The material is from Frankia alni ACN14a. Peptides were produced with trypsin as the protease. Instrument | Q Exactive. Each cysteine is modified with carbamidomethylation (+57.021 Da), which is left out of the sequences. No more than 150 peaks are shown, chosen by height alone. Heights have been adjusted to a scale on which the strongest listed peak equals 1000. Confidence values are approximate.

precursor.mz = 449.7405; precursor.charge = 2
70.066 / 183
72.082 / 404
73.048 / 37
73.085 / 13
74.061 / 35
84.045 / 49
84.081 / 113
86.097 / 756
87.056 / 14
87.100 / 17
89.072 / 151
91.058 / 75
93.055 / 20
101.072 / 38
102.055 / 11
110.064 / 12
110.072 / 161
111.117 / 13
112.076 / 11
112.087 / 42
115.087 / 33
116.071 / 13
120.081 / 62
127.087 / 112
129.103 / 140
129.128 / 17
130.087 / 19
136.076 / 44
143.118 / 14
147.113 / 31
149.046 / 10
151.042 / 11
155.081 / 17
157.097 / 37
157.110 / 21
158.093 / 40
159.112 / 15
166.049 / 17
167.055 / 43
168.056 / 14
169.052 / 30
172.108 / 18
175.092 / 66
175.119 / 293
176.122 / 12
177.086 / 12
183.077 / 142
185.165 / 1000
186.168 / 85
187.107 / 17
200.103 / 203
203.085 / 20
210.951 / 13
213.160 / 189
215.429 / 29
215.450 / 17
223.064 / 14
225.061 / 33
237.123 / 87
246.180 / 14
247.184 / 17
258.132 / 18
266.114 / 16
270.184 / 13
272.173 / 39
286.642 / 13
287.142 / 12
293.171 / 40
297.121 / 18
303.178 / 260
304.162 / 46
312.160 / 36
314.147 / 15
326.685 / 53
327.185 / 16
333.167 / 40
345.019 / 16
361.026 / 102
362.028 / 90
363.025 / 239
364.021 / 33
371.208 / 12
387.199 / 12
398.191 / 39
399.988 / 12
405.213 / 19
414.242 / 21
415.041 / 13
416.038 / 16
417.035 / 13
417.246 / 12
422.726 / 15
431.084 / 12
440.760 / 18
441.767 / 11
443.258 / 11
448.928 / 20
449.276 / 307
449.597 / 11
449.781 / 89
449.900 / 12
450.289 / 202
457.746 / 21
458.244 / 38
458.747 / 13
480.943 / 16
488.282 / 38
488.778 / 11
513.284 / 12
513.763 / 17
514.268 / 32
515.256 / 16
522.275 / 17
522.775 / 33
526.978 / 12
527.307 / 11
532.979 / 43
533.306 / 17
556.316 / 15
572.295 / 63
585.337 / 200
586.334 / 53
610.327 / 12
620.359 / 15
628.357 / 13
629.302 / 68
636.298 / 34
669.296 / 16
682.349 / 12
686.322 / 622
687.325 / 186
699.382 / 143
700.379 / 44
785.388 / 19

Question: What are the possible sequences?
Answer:
1. LVGGGPDGAR (confidence 99%)

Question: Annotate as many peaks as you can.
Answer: 175.12 -> y1 +R | 303.18 -> y3 +GA | 515.26 -> y5 +PD | 258.13 -> y5 2+ | 286.64 -> y6 2+ +G | 629.30 -> y7 +G | 686.32 -> y8 +G | 785.39 -> y9 +V | 213.16 -> b2 +LV | 270.18 -> b3 +G | 157.11 -> y1-H2O | 158.09 -> y1-NH3 | 669.30 -> y8-NH3 | 185.17 -> a2 | 127.09 -> internal GP-CO | 129.10 -> internal VG-CO | 155.08 -> internal GP | 157.10 -> internal VG | 70.07 -> imm(P) | 72.08 -> imm(V) | 86.10 -> imm(L/I) | 112.09 -> imm(R-NH3) | 73.09 -> imm(V) isotope | 87.10 -> imm(L/I) isotope | 176.12 -> y1 isotope | 186.17 -> a2 isotope | 687.33 -> y8 isotope

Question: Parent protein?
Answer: Transmembrane protein (FRAAL6856, Q0RAR1), residues 314 to 323.

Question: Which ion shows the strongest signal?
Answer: Peak m/z 185.165 -> a2: the first 2 residues (LV), charge 1+, minus CO.

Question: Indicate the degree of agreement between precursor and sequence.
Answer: The error is -0.4 ppm relative to the theoretical m/z of 449.7407.